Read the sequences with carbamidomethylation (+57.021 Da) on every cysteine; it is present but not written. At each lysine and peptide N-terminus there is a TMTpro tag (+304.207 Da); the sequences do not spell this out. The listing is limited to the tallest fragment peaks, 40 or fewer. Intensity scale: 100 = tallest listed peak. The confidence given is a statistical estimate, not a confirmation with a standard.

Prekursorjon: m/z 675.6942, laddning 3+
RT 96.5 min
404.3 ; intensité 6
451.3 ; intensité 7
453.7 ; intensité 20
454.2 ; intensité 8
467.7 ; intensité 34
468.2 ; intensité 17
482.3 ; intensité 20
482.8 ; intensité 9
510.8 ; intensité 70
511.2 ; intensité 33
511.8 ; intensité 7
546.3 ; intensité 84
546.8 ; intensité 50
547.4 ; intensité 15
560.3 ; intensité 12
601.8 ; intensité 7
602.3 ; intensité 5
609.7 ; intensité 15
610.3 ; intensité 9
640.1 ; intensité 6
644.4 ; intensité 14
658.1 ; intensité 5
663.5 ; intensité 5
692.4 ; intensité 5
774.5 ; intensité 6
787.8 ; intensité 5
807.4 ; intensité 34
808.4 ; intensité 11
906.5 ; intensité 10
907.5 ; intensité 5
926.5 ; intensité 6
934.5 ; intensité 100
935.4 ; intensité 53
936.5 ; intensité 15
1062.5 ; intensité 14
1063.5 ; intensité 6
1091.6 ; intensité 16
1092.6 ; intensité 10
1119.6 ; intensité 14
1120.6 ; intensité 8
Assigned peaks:
- y8, 934.5
- y8^2, 467.7
- y10 +GA, 1062.5
- y11 +G, 1119.6
- y11^2, 560.3
- y12^2 +V, 609.7
- b3 +EPL, 644.4
- b4 +Y, 807.4
- b4^2, 404.3
- b5 +V, 906.5
- b5^2, 453.7
- b6^2 +G, 482.3
- b7^2 +G, 510.8
- b8 +A, 1091.6
- b8^2, 546.3
- b15^2, 926.5
- b4 M+1, 808.4
- b5 M+1, 907.5
- y8 M+1, 935.4
- y10 M+1, 1063.5
- b8 M+1, 1092.6
- y11 M+1, 1120.6
Peptide call: EPLYVGGAPDFSELAR
Assignment confidence: very likely
Close rivals: nothing close
Theoretical neutral mass: 2024.0539 Da | Precursor mass error: +3.4 ppm | Matched intensity: 72% | Bond coverage: 7 of 15 | Source protein: Agrin (AGRN, A0A1D5QLN8) | Protein's organism: Macaca mulatta | Observed mass: 2024.061 Da | Residues whose order the peaks leave open: E1-L3, P9-A15

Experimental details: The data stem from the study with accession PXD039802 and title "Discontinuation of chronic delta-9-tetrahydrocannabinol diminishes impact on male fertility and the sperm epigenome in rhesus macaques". The sample comes from Macaca mulatta. The sample: run type: fraction series; material: seminal fluid; mixed conditions: pre-THC, moderate THC, heavy THC and post-discontinuation samples plus pooled reference. Proteolysis was carried out with trypsin. The instrument used was Orbitrap Fusion. The fragment scans are low resolution (about ±0.5 m/z).